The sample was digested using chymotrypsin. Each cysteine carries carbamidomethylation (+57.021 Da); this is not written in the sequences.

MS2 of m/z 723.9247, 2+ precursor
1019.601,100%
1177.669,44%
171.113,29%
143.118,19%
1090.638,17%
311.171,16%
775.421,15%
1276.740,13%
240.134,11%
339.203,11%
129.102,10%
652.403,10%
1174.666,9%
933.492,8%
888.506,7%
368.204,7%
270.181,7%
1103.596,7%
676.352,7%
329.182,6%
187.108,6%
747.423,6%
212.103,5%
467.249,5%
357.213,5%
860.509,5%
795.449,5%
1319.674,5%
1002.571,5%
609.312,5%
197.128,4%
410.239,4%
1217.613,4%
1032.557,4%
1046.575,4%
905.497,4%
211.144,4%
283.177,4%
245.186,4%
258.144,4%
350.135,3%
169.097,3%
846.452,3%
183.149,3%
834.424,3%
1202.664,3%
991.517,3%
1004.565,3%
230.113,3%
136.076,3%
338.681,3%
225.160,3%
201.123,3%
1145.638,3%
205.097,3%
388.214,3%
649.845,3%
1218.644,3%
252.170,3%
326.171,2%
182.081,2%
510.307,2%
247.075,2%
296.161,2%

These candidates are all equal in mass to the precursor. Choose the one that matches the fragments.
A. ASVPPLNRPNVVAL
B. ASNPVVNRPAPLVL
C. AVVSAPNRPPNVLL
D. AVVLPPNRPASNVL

(C)

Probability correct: 0.99
Peak labels: {"a2": 143.12, "int. AP": 169.10, "b2": 171.11, "int. VS": 187.11, "int. PN": 212.10, "int. VSA-18": 240.13, "y2": 245.19, "b3-18": 252.17, "int. VSA": 258.14, "b3": 270.18, "int. PNV": 311.17, "b4-18": 339.20, "b4": 357.21, "int. PNR": 368.20, "b5-18": 410.24, "y9(2+)": 510.31, "y6": 652.40, "int. PNRPPN": 676.35, "b8": 795.45, "y9-17": 1002.57, "y9": 1019.60, "y10": 1090.64, "b11": 1103.60, "a12": 1174.67, "y11": 1177.67, "b12": 1202.66, "y12": 1276.74}